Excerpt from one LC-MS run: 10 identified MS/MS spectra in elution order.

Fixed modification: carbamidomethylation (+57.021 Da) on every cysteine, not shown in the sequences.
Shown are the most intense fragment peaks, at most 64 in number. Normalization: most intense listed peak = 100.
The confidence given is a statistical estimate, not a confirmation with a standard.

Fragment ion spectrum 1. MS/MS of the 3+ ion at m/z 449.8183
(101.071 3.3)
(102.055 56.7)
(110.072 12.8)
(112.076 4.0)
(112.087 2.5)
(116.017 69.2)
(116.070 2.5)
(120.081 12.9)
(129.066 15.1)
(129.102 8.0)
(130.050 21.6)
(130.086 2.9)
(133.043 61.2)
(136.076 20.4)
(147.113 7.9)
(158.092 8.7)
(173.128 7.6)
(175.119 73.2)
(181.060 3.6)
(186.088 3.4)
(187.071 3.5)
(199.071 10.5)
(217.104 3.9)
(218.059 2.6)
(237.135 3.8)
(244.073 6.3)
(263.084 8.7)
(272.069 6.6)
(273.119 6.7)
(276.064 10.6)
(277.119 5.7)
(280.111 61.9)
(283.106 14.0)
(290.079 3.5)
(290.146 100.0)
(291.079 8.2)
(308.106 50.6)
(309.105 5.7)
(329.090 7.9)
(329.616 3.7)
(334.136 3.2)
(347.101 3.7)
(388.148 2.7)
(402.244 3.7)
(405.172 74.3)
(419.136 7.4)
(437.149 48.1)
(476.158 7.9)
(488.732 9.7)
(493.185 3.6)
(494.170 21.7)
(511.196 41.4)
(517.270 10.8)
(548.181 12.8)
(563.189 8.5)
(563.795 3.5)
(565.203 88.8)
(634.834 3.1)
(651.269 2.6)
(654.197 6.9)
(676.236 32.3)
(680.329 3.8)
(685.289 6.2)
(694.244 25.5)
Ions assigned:
175.12  y1 +R
290.15  y2 +D
405.17  y3 +D
565.20  y4 +C
283.11  y4 2+
694.24  y5 +E
308.11  b2 +CF
437.15  b3 +E
494.17  b4 +G
654.20  b5 +C
158.09  y1-NH3
273.12  y2-NH3
388.15  y3-NH3
548.18  y4-NH3
676.24  y5-H2O
419.14  b3-H2O
476.16  b4-H2O
133.04  a1
280.11  a2
187.07  int(EG)
218.06  int(GC)
272.07  int(CE-H2O)
276.06  int(CD)
277.12  int(FE)
290.08  int(CE)
329.09  int(EGC-H2O)
347.10  int(EGC)
102.06  Imm-E
112.09  Imm-R-NH3
120.08  Imm-F
Call: CFEGCECDDR [firm]
Chemical formula: C50H74N16O22S3
Measured neutral mass: 1346.433 Da
Order not fixed by the main ion series: C1-F2

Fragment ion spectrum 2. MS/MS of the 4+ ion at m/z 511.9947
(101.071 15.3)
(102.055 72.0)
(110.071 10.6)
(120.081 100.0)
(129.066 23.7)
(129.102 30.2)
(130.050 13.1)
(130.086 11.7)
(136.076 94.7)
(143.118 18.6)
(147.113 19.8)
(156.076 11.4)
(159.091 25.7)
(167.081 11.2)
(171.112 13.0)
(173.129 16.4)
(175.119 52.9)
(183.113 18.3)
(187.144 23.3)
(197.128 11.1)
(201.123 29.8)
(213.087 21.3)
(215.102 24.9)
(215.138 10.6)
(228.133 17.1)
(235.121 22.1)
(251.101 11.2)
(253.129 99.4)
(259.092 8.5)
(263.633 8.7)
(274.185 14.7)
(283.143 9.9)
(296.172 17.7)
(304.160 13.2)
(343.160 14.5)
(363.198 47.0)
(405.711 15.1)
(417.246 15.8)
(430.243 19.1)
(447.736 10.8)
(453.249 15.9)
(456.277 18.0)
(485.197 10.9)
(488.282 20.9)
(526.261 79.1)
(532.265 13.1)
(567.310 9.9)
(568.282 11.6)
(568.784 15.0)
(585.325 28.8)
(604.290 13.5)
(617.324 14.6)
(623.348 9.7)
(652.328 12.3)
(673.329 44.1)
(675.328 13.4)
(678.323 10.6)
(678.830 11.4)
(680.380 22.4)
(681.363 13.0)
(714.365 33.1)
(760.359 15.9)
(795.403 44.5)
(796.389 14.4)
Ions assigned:
175.12  y1 +R
363.20  y3 +ST
526.26  y4 +Y
263.63  y4 2+
673.33  y5 +F
760.36  y6 +S
456.28  b4
585.33  b5 +E
714.37  b6 +E
567.31  b5-H2O
485.20  int(PDSAN)
102.06  Imm-E
120.08  Imm-F
136.08  Imm-Y
Call: KLDVEEPDSANSSFYSTR [good]
Chemical formula: C87H133N23O34
Measured neutral mass: 2043.950 Da
Order not fixed by the main ion series: K1-V4, P7-S12, S16-T17

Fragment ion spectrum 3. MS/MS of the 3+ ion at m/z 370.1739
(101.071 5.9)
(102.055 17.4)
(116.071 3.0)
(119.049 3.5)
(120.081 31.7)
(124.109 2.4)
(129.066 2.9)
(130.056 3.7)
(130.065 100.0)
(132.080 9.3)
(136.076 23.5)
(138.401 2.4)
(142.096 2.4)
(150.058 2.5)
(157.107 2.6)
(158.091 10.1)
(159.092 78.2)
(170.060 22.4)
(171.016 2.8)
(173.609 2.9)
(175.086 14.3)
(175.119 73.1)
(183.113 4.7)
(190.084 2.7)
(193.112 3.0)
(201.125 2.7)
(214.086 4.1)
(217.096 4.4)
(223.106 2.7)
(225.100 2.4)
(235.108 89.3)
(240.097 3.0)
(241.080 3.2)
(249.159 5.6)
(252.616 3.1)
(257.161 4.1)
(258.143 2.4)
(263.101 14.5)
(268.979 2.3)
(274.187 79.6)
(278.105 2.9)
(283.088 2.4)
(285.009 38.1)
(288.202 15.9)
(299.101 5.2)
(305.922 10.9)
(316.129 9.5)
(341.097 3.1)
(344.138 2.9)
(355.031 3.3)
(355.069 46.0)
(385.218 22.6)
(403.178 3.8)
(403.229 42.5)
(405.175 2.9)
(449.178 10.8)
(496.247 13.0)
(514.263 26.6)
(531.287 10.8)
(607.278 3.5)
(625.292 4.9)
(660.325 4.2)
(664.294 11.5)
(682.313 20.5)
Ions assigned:
175.12  y1 +R
274.19  y2 +V
403.23  y3 +E
531.29  y4 +Q
660.33  y5 +E
263.10  b2 +DF
449.18  b3 +W
157.11  y1-H2O
158.09  y1-NH3
257.16  y2-NH3
385.22  y3-H2O
193.11  y3-H2O 2+
514.26  y4-NH3
235.11  a2
316.13  int(WE)
101.07  Imm-Q
102.06  Imm-E
120.08  Imm-F
159.09  Imm-W
Call: DFWEQEVR [firm]
Chemical formula: C50H69N13O16
Measured neutral mass: 1107.500 Da
Order not fixed by the main ion series: D1-F2

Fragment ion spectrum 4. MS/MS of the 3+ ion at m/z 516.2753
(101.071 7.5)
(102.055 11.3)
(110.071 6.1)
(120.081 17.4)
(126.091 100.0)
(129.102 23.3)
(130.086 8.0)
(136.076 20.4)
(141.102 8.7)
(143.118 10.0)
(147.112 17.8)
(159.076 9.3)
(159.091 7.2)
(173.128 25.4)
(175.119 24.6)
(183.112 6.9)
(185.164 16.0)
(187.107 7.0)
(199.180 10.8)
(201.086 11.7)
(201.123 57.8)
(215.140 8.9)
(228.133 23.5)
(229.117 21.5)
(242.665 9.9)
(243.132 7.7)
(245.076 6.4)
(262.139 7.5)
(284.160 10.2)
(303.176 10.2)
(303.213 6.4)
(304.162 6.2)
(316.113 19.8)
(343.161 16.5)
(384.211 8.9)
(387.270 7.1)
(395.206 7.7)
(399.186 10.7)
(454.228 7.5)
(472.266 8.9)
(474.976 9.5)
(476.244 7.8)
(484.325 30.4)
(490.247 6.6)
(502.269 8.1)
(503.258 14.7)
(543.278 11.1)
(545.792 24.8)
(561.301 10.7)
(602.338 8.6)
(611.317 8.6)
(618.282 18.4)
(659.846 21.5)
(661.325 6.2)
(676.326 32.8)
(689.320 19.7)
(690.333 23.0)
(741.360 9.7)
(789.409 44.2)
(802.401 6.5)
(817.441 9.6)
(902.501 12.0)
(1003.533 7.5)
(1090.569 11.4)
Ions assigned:
147.11  y1 +K
303.21  y2 +R
561.30  y4 +EE
676.33  y5 +D
789.41  y6 +L
395.21  y6 2+
902.50  y7 +I
1003.53  y8 +T
502.27  y8 2+
1090.57  y9 +S
545.79  y9 2+
602.34  y10 2+ +I
659.85  y11 2+ +D
129.10  y1-H2O
130.09  y1-NH3
543.28  y4-H2O
102.06  Imm-E
Call: (+43.01)-GKDISTILDEERK [firm]
Chemical formula: C64H111N19O25
Measured neutral mass: 1545.804 Da
Order not fixed by the main ion series: G1-K2

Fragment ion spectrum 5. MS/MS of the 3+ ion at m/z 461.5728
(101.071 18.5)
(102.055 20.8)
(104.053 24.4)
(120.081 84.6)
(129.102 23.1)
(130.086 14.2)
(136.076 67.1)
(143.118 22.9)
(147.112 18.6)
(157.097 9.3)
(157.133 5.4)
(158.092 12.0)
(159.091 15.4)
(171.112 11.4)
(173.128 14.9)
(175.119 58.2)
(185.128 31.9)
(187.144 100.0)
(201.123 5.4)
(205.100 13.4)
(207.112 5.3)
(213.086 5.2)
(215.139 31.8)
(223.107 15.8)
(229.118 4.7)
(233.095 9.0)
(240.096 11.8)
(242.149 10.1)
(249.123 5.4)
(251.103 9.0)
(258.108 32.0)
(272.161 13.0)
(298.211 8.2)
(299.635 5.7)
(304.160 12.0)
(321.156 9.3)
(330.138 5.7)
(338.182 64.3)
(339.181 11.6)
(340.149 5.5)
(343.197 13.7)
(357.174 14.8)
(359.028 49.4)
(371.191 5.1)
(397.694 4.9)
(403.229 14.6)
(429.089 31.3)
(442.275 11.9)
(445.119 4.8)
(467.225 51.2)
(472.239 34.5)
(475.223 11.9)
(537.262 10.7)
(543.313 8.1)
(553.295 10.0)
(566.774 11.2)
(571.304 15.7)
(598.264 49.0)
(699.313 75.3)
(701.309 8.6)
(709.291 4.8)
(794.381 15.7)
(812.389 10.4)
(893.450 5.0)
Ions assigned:
175.12  y1 +R
338.18  y2 +Y
467.23  y3 +E
598.26  y4 +M
299.64  y4 2+
699.31  y5 +T
812.39  y6 +L
215.14  b2 +TL
343.20  b3 +Q
472.24  b4 +E
571.30  b5 +V
158.09  y1-NH3
321.16  y2-NH3
794.38  y6-H2O
397.69  y6-H2O 2+
893.45  y7-H2O
553.30  b5-H2O
187.14  a2
543.31  a5
201.12  int(EV-CO)
205.10  int(TM-CO)
229.12  int(EV)
233.10  int(TM)
240.10  int(QE-H2O)
242.15  int(LQ)
258.11  int(QE)
357.17  int(QEV)
371.19  int(LQE)
475.22  int(LTME)
101.07  Imm-Q
102.06  Imm-E
104.05  Imm-M
136.08  Imm-Y
Call: TLQEVLTMEYR [firm]
Chemical formula: C60H99N15O20S
Measured neutral mass: 1381.697 Da
Order not fixed by the main ion series: T1-L2

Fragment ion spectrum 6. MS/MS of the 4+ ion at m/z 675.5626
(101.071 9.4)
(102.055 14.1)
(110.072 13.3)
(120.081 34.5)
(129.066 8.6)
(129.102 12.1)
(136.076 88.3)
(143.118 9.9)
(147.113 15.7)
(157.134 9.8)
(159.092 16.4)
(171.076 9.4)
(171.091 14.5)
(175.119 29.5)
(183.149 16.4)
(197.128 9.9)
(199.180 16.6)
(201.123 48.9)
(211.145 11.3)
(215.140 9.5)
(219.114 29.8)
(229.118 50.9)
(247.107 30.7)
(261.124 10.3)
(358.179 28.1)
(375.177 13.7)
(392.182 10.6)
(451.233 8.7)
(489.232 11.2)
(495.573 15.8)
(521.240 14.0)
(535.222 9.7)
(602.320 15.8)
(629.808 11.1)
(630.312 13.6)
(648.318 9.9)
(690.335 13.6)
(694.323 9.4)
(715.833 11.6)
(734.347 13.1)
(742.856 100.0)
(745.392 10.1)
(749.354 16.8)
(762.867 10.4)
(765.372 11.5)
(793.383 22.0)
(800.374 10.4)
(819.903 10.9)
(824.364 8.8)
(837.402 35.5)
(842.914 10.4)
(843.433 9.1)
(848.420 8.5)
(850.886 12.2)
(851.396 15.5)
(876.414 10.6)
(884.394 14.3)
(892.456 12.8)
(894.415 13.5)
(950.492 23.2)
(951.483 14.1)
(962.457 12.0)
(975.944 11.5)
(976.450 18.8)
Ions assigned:
175.12  y1 +R
690.34  y5
837.40  y6 +F
950.49  y7 +I
629.81  y10 2+ +NGH
694.32  y11 2+ +E
742.86  y12 2+ +P
495.57  y12 3+
800.37  y13 2+ +D
850.89  y14 2+ +T
894.42  y15 2+ +S
975.94  y16 2+ +Y
824.36  y20 3+
229.12  b2 +VE
392.18  b3 +Y
489.23  b4 +P
602.32  b5 +I
749.35  b6 +M(+15.99)
734.35  y12-NH3 2+
848.42  b7-CH4SO
201.12  a2
183.15  int(PI-CO)
211.15  int(PI)
261.12  int(YP)
358.18  int(PIM(+15.99))
521.24  int(YPIM(+15.99))
535.22  int(PENGH)
101.07  Imm-Q
102.06  Imm-E
110.07  Imm-H
120.08  Imm-F
136.08  Imm-Y
630.31  y10 2+ isotope
976.45  y16 2+ isotope
Call: VEYPIM(+15.99)YSTDPENGHIFNCIQR [firm]
Chemical formula: C118H175N31O38S2
Measured neutral mass: 2698.221 Da
Order not fixed by the main ion series: V1-E2, N13-H15, N18-Q21

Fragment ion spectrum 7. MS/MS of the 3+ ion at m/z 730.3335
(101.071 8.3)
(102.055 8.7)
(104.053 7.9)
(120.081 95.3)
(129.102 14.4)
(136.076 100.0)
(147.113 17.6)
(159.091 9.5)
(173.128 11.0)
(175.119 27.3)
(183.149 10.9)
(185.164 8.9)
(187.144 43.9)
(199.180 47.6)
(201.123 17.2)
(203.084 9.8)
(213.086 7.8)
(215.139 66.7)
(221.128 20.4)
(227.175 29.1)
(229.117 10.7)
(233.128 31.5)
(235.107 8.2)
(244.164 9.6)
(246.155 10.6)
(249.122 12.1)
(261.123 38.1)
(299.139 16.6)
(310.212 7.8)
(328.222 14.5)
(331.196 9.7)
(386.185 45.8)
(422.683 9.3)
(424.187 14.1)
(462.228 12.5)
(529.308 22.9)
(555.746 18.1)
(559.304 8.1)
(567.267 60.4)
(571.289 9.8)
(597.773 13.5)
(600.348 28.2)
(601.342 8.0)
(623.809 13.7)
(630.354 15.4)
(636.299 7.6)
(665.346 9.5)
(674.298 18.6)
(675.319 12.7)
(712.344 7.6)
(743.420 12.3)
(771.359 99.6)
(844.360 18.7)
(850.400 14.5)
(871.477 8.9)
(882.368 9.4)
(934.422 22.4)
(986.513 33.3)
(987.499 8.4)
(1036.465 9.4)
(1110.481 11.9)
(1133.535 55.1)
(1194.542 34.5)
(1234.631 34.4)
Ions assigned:
175.12  y1 +R
246.16  y2 +A
462.23  y4 +SE
674.30  y6 +PD
771.36  y7 +P
386.19  y7 2+
934.42  y8 +Y
1194.54  y10 +PY
597.77  y10 2+
882.37  b8
424.19  int(PYY)
102.06  Imm-E
120.08  Imm-F
136.08  Imm-Y
Call: SCASESLFLPYYPPDSEAR [good]
Chemical formula: C97H141N23O33S
Measured neutral mass: 2187.979 Da
Order not fixed by the main ion series: S1-F8, P10-Y11, P14-D15, S16-E17

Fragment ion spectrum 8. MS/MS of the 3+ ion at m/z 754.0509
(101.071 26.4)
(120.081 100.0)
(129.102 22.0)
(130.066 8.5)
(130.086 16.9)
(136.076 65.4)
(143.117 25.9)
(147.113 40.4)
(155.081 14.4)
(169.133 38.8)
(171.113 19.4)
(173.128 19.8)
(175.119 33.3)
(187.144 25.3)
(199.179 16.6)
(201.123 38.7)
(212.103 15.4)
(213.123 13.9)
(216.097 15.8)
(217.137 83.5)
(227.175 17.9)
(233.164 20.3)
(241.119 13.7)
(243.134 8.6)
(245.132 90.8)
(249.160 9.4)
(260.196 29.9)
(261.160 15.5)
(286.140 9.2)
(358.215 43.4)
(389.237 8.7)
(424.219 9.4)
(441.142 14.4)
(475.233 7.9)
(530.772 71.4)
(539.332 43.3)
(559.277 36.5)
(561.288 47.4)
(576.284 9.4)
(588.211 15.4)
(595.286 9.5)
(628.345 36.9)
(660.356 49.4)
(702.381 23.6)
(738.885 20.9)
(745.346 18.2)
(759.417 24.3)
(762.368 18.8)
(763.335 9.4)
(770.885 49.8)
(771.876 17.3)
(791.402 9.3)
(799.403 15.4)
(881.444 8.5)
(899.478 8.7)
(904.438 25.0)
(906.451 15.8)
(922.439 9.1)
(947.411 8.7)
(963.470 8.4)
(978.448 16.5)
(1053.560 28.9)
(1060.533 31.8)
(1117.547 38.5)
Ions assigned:
147.11  y1 +K
260.20  y2 +L
389.24  y3 +E
561.29  y5 +GD
660.36  y6 +V
759.42  y7 +V
906.45  y8 +M(+15.99)
963.47  y9 +G
1060.53  y10 +P
530.77  y10 2+
1117.55  y11 +G
559.28  y11 2+
770.89  y15 2+
799.40  y16 2+ +G
245.13  b2 +IM
358.22  b3 +L
129.10  y1-H2O
130.09  y1-NH3
899.48  y9-CH4SO
1053.56  y11-CH4SO
738.89  y15-CH4SO 2+
762.37  y15-NH3 2+
217.14  a2
155.08  int(GP)
212.10  int(GGP)
216.10  int(TGG)
233.16  int(LF-CO)
243.13  int(EL)
261.16  int(LF)
424.22  int(PPTQ)
101.07  Imm-Q
120.08  Imm-F
Call: IMLFTGGPPTQGPGM(+15.99)VVGDELK [firm]
Chemical formula: C100H162N24O31S2
Measured neutral mass: 2259.131 Da
Order not fixed by the main ion series: I1-M2, F4-G6, P8-Q11, G18-D19

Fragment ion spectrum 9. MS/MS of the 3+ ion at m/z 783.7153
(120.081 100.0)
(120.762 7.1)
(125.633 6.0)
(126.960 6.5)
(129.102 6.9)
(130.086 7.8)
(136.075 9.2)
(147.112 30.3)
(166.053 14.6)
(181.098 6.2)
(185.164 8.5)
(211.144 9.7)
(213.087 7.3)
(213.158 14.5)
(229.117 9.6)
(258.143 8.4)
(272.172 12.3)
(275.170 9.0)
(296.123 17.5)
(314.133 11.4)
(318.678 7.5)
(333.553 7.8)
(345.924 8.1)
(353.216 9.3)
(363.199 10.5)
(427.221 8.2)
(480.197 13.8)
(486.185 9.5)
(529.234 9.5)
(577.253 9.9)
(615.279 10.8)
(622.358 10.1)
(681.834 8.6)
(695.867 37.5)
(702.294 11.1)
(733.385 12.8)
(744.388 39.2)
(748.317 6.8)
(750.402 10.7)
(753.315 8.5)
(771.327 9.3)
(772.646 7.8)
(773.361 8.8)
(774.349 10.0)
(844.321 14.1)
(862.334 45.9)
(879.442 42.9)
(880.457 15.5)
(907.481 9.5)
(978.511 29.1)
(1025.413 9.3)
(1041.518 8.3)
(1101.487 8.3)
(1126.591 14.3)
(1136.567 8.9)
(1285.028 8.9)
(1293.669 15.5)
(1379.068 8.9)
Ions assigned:
147.11  y1 +K
275.17  y2 +Q
622.36  y5 +SFL
750.40  y6 +Q
879.44  y7 +E
978.51  y8 +V
1293.67  y11 +PAF
695.87  y12 2+ +P
744.39  y13 2+ +P
213.09  b2 +DP
314.13  b3 +T
427.22  b4 +L
615.28  b6 +GM
862.33  b8 +SC
129.10  y1-H2O
130.09  y1-NH3
258.14  y2-NH3
733.39  y6-NH3
296.12  b3-H2O
844.32  b8-H2O
229.12  int(VE)
363.20  int(PPPA)
120.08  Imm-F
Call: DPTLGMSCPPPAFVEQSFLQK [firm]
Chemical formula: C105H161N25O32S2
Measured neutral mass: 2348.124 Da
Order not fixed by the main ion series: D1-P2, G5-M6, S7-C8, P11-F13, S17-L19

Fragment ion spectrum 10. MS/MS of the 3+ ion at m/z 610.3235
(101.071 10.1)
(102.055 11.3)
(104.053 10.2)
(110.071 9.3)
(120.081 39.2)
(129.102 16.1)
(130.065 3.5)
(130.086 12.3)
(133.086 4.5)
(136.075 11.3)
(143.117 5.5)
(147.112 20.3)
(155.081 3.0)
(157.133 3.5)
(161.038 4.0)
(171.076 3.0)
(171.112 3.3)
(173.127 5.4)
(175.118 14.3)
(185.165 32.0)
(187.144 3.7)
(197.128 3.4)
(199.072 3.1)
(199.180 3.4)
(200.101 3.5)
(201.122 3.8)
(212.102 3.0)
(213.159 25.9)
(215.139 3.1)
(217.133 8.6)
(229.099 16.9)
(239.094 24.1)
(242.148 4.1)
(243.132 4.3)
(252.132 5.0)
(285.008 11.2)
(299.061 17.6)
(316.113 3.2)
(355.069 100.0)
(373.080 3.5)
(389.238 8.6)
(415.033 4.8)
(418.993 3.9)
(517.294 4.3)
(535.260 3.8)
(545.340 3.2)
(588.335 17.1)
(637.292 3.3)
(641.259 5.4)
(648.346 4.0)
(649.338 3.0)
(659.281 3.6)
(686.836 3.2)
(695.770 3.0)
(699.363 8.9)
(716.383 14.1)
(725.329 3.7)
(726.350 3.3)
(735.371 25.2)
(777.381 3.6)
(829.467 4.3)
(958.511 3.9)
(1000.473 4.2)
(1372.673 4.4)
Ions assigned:
147.11  y1 +K
389.24  y3 +LE
517.29  y4 +Q
588.34  y5 +A
716.38  y6 +Q
829.47  y7 +L
958.51  y8 +E
1372.67  y12
686.84  y12 2+
735.37  y13 2+ +P
213.16  b2 +LV
1000.47  b9
129.10  y1-H2O
130.09  y1-NH3
699.36  y6-NH3
726.35  y13-H2O 2+
185.17  a2
252.13  int(PPG)
641.26  int(PPGMEE)
101.07  Imm-Q
102.06  Imm-E
104.05  Imm-M
120.08  Imm-F
Call: LVFPPGMEELQAQLEK [firm]
Chemical formula: C83H133N19O25S
Measured neutral mass: 1827.949 Da
Order not fixed by the main ion series: L1-V2, P5-E8, L14-E15

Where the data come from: The sample analysed here came from Homo sapiens. Proteomes of microdissected cells from formalin-fixed paraffin-embedded human colorectal normal mucosa, adenoma and cancer were compared. The design supports comparison of disease groups across patients, with several runs per patient sample. Experimental condition: material: colorectal tissue, microdissected cells (FFPE); clinical group: adenoma. Proteolytic enzyme: trypsin. How were the ions fragmented? By HCD.